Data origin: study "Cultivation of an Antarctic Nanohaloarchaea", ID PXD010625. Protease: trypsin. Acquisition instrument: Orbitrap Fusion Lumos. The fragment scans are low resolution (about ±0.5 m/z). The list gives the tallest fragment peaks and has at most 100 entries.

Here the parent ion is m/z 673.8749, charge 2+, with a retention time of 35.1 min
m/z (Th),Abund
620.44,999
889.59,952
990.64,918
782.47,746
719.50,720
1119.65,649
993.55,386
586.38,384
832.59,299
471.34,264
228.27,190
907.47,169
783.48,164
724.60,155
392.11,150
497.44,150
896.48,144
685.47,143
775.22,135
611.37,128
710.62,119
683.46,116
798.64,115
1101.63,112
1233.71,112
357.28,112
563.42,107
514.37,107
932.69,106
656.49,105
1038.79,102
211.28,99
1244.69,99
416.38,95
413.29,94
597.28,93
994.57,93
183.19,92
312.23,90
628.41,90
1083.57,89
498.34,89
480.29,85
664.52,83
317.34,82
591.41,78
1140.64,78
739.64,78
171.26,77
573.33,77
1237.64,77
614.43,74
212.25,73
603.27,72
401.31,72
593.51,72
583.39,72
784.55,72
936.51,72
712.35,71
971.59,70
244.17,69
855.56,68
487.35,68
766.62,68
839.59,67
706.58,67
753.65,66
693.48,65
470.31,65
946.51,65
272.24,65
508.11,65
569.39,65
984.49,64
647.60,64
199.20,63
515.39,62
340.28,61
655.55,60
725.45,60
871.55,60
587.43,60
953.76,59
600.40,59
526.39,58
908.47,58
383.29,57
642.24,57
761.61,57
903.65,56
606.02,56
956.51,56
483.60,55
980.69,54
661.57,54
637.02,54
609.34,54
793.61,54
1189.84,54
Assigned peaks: 620.44 -> y6; 889.59 -> y9; 990.64 -> y10; 719.50 -> y7; 1119.65 -> y11; 832.59 -> y8; 228.27 -> b2; 497.44 -> b5-H2O; 611.37 -> b6-NH3; 1101.63 -> b11; 1233.71 -> y12; 357.28 -> b3; 563.42 -> y5; 211.28 -> b2-NH3; 416.38 -> y4; 628.41 -> b6; 1083.57 -> b11-H2O; 317.34 -> y3; 487.35 -> a5; 340.28 -> b3-NH3; 871.55 -> y9-H2O; 600.40 -> a6
Putative IDs: {"LNETGLVGFVAAR": "very strong"}
Mods: none
Matched intensity: 44%
Stretches of unproven order: A12-R13